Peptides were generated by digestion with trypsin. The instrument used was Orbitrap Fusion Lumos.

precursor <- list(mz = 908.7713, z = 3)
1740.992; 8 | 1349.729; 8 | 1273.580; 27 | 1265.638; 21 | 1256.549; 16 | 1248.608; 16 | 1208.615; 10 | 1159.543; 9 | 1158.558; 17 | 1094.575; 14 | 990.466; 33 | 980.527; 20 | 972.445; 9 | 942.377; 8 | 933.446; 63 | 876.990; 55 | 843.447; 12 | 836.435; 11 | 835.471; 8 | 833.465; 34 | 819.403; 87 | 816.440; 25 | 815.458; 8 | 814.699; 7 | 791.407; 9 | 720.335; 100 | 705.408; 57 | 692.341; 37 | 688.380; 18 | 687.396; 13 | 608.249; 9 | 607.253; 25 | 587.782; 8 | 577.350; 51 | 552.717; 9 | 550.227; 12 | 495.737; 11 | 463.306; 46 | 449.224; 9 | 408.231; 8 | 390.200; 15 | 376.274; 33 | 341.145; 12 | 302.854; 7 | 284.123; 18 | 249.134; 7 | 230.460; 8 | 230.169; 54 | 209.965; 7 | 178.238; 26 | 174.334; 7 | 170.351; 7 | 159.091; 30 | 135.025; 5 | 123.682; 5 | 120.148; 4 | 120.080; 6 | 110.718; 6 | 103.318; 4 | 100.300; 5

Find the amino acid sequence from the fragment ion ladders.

The precursor ion (m/z 908.7713, charge 3+) has a neutral mass of 2723.292 Da.

The y ladder begins at 19.018 (water plus a proton) and is read from the C-terminus:
y1 376.274: +357.256 = K(+229.16)
y2 463.306: +87.032 = S
y3 577.350: +114.044 = N
y4 705.408: +128.058 = Q
y5 833.465: +128.057 = Q
y6 980.527: +147.062 = F
y7 1094.575: +114.048 = N
y8 1208.615: +114.040 = N
y9 1265.638: +57.023 = G
Subtracting the last y ion from MH+: 1458.66 = a stretch that the mass alone does not identify

b ladder, starting at 1.007 for a proton, read from the N-terminus:
b1 390.200: +389.193 = C(+57.02) with the terminal +229.16
b2 550.227: +160.027 = C(+57.02)
b3 607.253: +57.026 = G
b4 720.335: +113.082 = L/I
b5 819.403: +99.068 = V
b6 933.446: +114.043 = N
b7 990.466: +57.020 = G
b9 1158.558: +168.092 = a gap, perhaps A + P
b10 1273.580: +115.022 = D

Across the two ladders, b 1273.580 to the complement of y 1265.638: 186.09 = W

Putting the steps together: (tmt)-C(cam)C(cam)GLVNG<168.092>DWGNNFQQNSK(tmt). This is not a full sequence. Any L could be I.

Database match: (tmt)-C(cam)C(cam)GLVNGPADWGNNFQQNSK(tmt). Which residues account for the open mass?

PA weighs 168.090, for the gap of 168.092.
Whole peptide: calculated 2723.295 Da, measured 2723.292.

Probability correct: 0.99
Assigned peaks: {"y1": 376.274, "y2": 463.306, "y3": 577.350, "y4": 705.408, "y5": 833.465, "y6": 980.527, "y7": 1094.575, "y8": 1208.615, "y9": 1265.638, "b1": 390.200, "b2": 550.227, "b3": 607.253, "b4": 720.335, "b5": 819.403, "b6": 933.446, "b7": 990.466, "b9": 1158.558, "b10": 1273.580, "y4-H2O": 687.396, "y4-NH3": 688.380, "y5-H2O": 815.458, "y5-NH3": 816.440, "y5-H2O^2+": 408.231, "y9-NH3": 1248.608, "y19-NH3^2+": 1159.543, "b10-NH3": 1256.549, "a4": 692.341, "a5": 791.407, "internal-PAD": 284.123, "internal-GPAD": 341.145, "imm. F": 120.080, "imm. W": 159.091, "intact tag": 230.169}